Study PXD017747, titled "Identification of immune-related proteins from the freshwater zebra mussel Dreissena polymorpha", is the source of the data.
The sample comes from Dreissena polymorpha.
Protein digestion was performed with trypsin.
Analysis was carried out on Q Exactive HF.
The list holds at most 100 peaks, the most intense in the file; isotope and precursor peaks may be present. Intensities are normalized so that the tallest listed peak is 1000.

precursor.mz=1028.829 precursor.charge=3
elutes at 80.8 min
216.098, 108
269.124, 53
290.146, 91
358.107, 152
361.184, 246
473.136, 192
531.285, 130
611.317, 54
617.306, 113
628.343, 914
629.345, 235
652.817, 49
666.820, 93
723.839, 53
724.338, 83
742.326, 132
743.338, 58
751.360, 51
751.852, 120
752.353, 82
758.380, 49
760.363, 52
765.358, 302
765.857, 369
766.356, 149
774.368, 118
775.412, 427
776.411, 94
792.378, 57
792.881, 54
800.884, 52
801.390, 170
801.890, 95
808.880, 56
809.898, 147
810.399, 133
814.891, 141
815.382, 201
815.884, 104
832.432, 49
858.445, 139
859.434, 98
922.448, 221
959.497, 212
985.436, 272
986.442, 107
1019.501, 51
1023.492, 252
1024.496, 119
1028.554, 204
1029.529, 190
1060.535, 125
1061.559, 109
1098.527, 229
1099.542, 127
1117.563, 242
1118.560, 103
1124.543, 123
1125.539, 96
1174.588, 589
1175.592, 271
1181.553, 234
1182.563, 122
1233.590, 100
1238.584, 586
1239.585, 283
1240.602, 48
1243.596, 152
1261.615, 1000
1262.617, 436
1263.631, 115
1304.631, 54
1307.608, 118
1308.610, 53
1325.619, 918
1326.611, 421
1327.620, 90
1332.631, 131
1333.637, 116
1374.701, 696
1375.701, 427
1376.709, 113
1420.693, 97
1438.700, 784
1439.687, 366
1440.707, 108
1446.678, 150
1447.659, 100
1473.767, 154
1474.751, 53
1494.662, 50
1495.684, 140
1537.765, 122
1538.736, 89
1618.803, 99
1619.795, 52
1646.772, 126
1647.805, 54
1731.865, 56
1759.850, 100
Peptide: C(+39.99)DVDIRKDLYANTVLSGGTTM(+15.99)FPGIADR
Estimated confidence: 70%
Other candidates: none
Measured neutral mass: 3083.465 Da
Ions assigned: 290.15 is y2, 361.18 is y3, 531.29 is y5, 628.34 is y6, 775.41 is y7, 922.45 is y8, 1023.49 is y9, 1124.54 is y10, 1181.55 is y11, 1238.58 is y12, 1325.62 is y13, 1438.70 is y14, 1537.77 is y15, 358.11 is b3, 473.14 is b4, 742.33 is b6, 985.44 is b8, 1098.53 is b9, 1261.62 is b10, 1332.63 is b11, 666.82 is b11 2+, 1446.68 is b12, 723.84 is b12 2+, 774.37 is b13 2+, 1646.77 is b14, 1759.85 is b15, 611.32 is y6-NH3, 758.38 is y7-NH3, 858.45 is y8-CH4SO, 959.50 is y9-CH4SO, 1117.56 is y11-CH4SO, 1174.59 is y12-CH4SO, 1307.61 is y13-H2O, 1374.70 is y14-CH4SO, 1420.69 is y14-H2O, 1473.77 is y15-CH4SO, 1243.60 is b10-H2O, 765.36 is b13-H2O 2+, 765.86 is b13-NH3 2+, 814.89 is b14-H2O 2+, 815.38 is b14-NH3 2+, 1233.59 is a10, 1304.63 is a11, 216.10 is int. NT, 629.35 is y6 13C, 724.34 is b12 2+ 13C, 766.36 is b13-NH3 2+ 13C, 776.41 is y7 13C, 815.88 is b14-NH3 2+ 13C, 986.44 is b8 13C, 1024.50 is y9 13C, 1118.56 is y11-CH4SO 13C, 1125.54 is y10 13C, 1175.59 is y12-CH4SO 13C, 1182.56 is y11 13C, 1239.59 is y12 13C, 1262.62 is b10 13C, 1263.63 is b10 13C2, 1308.61 is y13-H2O 13C, 1326.61 is y13 13C, 1327.62 is y13 13C2, 1333.64 is b11 13C, 1375.70 is y14-CH4SO 13C, 1376.71 is y14-CH4SO 13C2